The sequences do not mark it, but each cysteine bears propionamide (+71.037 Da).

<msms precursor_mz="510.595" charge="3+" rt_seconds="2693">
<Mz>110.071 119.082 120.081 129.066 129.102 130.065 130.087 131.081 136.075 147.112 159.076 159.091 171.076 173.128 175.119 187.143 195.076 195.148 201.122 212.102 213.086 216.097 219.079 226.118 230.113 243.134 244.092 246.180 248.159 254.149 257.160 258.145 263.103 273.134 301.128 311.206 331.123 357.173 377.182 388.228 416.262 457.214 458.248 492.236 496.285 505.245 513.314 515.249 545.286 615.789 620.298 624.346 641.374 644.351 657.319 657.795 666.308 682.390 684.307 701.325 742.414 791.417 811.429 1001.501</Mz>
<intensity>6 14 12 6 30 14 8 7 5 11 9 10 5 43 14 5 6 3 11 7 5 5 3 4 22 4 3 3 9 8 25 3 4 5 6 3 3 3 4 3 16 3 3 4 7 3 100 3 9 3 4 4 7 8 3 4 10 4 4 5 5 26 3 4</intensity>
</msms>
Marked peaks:
175.119	y1 +R
416.262	y4 +GAI
513.314	y5 +P
257.160	y5 2+
641.374	y6 +Q
742.414	y7 +T
159.076	b2 +AS
515.249	b5 +LEN
701.325	b6 +W
496.285	y5-NH3
624.346	y6-NH3
254.149	b3-H2O
684.307	b6-NH3
131.081	a2
226.118	int. PGA
159.091	Imm-W
Likeliest peptide: ASLENWSTQPGAIR (very strong)
Elemental formula: C66H104N20O22
Theoretical neutral mass: 1528.7634 Da
Matched intensity: 38%
Protein match: Aldehyde dehydrogenase family 16 member A1 (ALDH16A1, A6QR56)
Taxon: Bos taurus
Residues whose order the peaks leave open: A1-S2, L3-N5, G11-I13
Probably co-isolated: TQFVSPWR (2+), giving b2 230.113, b3 377.182, y3 458.248, y4 545.286, y5 644.351, y6 791.417

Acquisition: Taxon: Bos taurus. Sample details: strain: German Holstein; material: kidney cortex and medulla; medium: total mixed ration, 15% crude protein. The protease here was trypsin. Spectra from Q Exactive HF.